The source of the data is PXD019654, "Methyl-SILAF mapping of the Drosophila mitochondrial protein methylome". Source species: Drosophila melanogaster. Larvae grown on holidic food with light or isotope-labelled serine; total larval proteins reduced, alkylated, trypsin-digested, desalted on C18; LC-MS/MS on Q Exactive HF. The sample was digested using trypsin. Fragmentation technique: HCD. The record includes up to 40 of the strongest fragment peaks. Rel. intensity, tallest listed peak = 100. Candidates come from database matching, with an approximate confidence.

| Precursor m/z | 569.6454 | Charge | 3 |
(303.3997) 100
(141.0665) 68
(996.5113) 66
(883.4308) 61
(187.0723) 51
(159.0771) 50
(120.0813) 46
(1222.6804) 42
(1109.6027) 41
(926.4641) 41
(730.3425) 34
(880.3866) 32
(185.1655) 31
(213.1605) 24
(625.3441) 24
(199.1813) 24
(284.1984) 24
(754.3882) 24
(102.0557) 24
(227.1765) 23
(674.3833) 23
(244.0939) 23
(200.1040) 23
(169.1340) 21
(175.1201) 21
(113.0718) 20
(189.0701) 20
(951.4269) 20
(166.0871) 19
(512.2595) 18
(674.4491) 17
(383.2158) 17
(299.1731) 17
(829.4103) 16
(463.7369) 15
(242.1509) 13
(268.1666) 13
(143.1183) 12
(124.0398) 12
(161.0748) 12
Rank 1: GEGAAVLLLEELEHAR [0.99]
Chemical formula: C74H123N21O25; Calculated mass: 1705.8999 Da; Precursor error: +8.5 ppm; Share of listed intensity explained: 46%; Bonds covered: 11 of 15
What each peak is: 996.51 -> y8; 883.43 -> y7; 187.07 -> b2; 159.08 -> a2; 1222.68 -> y10; 1109.60 -> y9; 625.34 -> y5; 284.20 -> internal-AVL; 754.39 -> y6; 102.06 -> imm E; 244.09 -> b3; 200.10 -> internal-GAA; 175.12 -> y1; 512.26 -> y4; 383.22 -> y3; 299.17 -> internal-GAAV; 242.15 -> internal-AAV